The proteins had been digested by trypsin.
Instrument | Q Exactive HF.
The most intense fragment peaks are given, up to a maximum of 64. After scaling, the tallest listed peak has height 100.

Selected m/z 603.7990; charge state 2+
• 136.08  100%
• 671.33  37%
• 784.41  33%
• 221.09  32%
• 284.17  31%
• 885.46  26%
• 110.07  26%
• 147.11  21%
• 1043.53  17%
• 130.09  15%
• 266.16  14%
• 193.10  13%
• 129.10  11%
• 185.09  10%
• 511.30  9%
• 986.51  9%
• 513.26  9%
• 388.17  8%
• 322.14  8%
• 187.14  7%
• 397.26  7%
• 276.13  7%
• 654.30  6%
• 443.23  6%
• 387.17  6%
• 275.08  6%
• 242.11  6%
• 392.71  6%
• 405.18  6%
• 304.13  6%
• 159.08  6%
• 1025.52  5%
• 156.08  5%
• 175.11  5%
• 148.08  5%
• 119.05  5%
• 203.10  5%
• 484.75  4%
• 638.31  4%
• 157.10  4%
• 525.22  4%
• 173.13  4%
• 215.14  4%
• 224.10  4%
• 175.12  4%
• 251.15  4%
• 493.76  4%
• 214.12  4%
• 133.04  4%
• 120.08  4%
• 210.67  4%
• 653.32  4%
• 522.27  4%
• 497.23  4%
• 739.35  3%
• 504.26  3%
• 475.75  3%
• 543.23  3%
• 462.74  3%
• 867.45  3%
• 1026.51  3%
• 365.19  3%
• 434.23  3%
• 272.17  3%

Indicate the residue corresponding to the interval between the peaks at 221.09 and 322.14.
The spacing comes out at 101.05. That corresponds to threonine (T), residue mass 101.05.

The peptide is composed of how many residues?
10 amino acid residues.

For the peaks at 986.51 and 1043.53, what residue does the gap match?
For a gap of 57.02, the match is glycine (G), with residue mass 57.02.

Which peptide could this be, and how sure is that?
YGTTLC[+57.0215]NLHK [0.99]

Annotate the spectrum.
110.07: imm. H, 129.10: y1-H2O, 130.09: y1-NH3, 133.04: imm. C(cam), 136.08: imm. Y, 147.11: y1, 159.08: GT internal, 175.11: TT-CO internal, 185.09: TT-H2O internal, 187.14: TL-CO internal, 193.10: a2, 203.10: TT internal, 215.14: TL internal, 221.09: b2, 251.15: LH internal, 266.16: y2-H2O, 275.08: C[+57.0215]N internal, 284.17: y2, 304.13: b3-H2O, 322.14: b3, 365.19: NLH internal, 388.17: LC[+57.0215]N internal, 392.71: y6++, 397.26: y3, 405.18: b4-H2O, 434.23: y7-H2O++, 443.23: y7++, 484.75: y8-H2O++, 493.76: y8++, 511.30: y4, 513.26: y9-H2O++, 522.27: y9++, 525.22: C[+57.0215]NLH internal, 654.30: y5-NH3, 671.33: y5, 784.41: y6, 867.45: y7-H2O, 885.46: y7, 986.51: y8, 1025.52: y9-H2O, 1026.51: y9-NH3, 1043.53: y9

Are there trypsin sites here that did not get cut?
Zero missed sites.